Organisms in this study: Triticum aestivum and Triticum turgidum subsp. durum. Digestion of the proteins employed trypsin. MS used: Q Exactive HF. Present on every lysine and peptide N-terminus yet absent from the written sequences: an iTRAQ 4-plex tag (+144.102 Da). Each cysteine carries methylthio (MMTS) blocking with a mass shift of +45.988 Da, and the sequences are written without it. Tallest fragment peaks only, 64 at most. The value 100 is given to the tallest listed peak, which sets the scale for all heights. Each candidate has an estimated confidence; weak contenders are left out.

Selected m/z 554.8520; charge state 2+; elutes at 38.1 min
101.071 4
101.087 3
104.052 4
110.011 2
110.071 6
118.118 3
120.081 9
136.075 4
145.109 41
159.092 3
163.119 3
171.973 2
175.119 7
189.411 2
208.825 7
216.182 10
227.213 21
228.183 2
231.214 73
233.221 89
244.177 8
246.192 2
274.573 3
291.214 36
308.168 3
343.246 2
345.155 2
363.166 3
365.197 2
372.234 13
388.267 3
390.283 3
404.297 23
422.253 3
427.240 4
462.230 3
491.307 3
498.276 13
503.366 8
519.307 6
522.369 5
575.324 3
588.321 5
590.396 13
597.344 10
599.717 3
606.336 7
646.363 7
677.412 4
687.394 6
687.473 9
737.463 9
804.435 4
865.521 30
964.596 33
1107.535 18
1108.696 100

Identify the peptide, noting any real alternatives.
VGAFSVLK [0.99]

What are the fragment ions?
120.081 = imm. F; 145.109 = whole tag; 216.182 = a1; 244.177 = b1; 291.214 = y1; 363.166 = internal GAFS; 372.234 = b3; 404.297 = y2; 491.307 = a4; 503.366 = y3; 519.307 = b4; 588.321 = b5-18; 590.396 = y4; 606.336 = b5; 687.394 = b6-18; 737.463 = y5; 865.521 = y7; 1108.696 = precursor

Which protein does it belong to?
TATA-binding protein interacting (TIP20) domain-containing protein (TRITD_5Av1G020360, A0A9R0TFJ0, Triticum turgidum), residues 426 to 433 (not unique: other genes encoding it, 16).

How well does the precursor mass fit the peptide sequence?
Computed m/z 554.8521, giving -0.1 ppm error.

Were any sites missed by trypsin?
No.

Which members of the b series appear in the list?
b1, b3, b4 and b5.